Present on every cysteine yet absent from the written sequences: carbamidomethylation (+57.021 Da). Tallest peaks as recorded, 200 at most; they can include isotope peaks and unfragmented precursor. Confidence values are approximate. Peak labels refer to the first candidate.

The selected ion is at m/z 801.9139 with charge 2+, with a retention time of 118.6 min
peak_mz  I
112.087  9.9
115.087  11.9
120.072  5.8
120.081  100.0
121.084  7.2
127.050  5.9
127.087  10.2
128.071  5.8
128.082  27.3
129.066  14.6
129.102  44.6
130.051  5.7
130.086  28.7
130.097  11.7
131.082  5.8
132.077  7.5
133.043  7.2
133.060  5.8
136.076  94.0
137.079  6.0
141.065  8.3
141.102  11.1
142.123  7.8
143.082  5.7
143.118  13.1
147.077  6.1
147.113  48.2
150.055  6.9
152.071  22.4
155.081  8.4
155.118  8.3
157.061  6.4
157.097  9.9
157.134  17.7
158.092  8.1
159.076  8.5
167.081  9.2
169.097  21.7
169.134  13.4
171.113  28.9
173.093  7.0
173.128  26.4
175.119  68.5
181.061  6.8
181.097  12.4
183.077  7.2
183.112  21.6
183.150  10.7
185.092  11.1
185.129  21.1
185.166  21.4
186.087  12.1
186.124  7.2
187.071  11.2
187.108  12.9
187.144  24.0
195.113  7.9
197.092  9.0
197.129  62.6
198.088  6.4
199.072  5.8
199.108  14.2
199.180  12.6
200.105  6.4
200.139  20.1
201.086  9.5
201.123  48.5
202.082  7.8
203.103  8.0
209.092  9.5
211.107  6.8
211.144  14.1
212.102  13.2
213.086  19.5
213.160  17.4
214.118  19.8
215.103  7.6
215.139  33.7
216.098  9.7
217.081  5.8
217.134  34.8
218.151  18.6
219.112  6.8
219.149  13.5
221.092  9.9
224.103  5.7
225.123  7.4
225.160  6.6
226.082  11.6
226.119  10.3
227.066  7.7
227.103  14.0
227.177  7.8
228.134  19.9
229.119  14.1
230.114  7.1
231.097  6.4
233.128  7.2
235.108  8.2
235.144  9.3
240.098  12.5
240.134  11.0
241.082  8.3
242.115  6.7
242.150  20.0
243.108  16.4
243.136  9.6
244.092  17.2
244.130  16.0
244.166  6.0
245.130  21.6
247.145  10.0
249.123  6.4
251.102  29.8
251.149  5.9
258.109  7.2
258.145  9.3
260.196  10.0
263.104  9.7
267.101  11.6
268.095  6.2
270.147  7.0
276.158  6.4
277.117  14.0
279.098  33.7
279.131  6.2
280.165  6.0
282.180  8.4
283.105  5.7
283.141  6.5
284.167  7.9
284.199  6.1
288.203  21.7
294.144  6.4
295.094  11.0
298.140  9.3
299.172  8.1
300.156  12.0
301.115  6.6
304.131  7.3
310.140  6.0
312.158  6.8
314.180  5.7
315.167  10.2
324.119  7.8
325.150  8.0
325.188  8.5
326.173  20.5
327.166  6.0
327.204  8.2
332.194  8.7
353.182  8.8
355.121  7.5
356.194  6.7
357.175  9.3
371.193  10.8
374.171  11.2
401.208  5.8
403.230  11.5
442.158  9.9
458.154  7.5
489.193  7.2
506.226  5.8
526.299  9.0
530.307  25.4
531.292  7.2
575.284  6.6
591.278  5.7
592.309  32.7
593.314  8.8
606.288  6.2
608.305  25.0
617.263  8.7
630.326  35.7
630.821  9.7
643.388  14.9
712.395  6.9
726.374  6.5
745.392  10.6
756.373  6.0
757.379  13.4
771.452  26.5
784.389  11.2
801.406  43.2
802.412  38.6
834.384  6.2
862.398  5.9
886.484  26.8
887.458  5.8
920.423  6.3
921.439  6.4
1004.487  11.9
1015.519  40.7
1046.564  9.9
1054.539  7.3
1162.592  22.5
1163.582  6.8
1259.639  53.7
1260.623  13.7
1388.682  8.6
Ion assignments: 175.119 -> y1 +R, 288.203 -> y2 +L, 530.307 -> y4 +NQ, 643.388 -> y5 +I, 771.452 -> y6 +Q, 886.484 -> y7 +D, 1015.519 -> y8 +E, 1162.592 -> y9 +F, 1259.639 -> y10 +P, 630.326 -> y10++, 1388.682 -> y11 +E, 215.139 -> b2 +LT, 158.092 -> y1-NH3, 197.129 -> b2-H2O, 326.173 -> b3-H2O, 187.144 -> a2, 356.194 -> internal-QIN, 357.175 -> internal-DQI, 374.171 -> internal-EPF, 112.087 -> immonium R-NH3, 120.081 -> immonium F, 121.084 -> immonium F isotope
Top hit: LTEPFEDQINQLR
ID confidence: 99%
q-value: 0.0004

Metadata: Species in the dataset: Caenorhabditis elegans and Homo sapiens. Cleavage enzyme: trypsin. Spectra from Q Exactive HF, fragmentation method HCD.